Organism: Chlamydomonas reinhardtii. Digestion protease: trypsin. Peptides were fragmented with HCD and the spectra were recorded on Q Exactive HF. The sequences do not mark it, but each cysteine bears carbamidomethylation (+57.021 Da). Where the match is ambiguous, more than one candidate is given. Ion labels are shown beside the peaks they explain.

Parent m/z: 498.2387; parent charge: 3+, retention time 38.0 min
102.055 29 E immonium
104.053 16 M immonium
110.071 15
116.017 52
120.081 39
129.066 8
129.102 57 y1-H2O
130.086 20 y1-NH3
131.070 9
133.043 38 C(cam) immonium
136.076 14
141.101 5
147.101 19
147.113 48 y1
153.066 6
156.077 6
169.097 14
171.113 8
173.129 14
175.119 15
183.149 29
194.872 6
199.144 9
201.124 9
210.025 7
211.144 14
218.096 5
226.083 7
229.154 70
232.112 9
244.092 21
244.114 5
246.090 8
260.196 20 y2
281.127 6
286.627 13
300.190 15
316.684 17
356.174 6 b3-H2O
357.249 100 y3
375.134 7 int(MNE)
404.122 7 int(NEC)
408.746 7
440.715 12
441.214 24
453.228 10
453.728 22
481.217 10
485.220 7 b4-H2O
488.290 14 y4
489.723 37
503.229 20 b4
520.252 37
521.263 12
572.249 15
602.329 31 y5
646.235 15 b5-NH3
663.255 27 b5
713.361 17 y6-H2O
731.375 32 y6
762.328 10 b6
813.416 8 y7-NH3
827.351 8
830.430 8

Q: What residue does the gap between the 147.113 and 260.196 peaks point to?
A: The two peaks differ by 113.083; this matches leucine or isoleucine (L/I), residue mass 113.084.

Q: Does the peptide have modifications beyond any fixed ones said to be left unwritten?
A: No, there is none to report.

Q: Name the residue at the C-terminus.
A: K, lysine.

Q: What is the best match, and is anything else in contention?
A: KMNECVENMPLK - secure